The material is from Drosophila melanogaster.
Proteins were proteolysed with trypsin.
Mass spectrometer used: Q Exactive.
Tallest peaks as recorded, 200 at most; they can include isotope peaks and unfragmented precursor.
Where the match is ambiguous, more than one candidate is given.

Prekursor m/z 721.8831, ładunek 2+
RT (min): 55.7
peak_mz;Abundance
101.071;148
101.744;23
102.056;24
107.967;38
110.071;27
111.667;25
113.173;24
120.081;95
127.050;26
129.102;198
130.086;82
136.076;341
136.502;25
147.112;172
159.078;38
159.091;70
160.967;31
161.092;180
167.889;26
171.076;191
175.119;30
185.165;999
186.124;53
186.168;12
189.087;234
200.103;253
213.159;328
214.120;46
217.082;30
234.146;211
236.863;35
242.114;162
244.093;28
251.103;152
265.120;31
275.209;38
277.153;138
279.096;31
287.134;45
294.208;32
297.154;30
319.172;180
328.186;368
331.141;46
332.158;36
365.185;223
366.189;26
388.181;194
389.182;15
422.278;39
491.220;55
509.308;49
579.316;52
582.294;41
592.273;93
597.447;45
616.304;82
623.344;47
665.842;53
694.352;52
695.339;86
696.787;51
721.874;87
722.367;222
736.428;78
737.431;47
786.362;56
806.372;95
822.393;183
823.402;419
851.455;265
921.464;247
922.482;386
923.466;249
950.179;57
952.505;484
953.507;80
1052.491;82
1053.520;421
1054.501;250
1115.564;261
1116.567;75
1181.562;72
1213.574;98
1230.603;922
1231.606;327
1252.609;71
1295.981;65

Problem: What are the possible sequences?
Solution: LVDYTDINSFKK
Assignment confidence: 0.99

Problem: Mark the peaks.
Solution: 147.11 (y1+), 275.21 (y2+), 422.28 (y3+), 509.31 (y4+), 623.34 (y5+), 736.43 (y6+), 851.46 (y7+), 952.51 (y8+), 1115.56 (y9+), 1230.60 (y10+), 213.16 (b2+), 328.19 (b3+), 129.10 (y1-H2O+), 130.09 (y1-NH3+), 1213.57 (y10-NH3+), 185.17 (a2+), 721.87 (precursor++), 217.08 (internal TD), 251.10 (internal DY-CO), 265.12 (internal YT), 279.10 (internal DY), 120.08 (imm(F)), 136.08 (imm(Y)), 186.17 (a2+ isotope), 737.43 (y6+ isotope), 953.51 (y8+ isotope), 1116.57 (y9+ isotope), 1231.61 (y10+ isotope)
Likely co-fragmented peptide: TSAQMVQDTIMSK, 2+, precursor 720.35. Ions: 189.09 (b2+), 234.15 (y2+), 365.19 (y3+), 388.18 (b4+), 579.32 (y5+), 921.46 (y8+)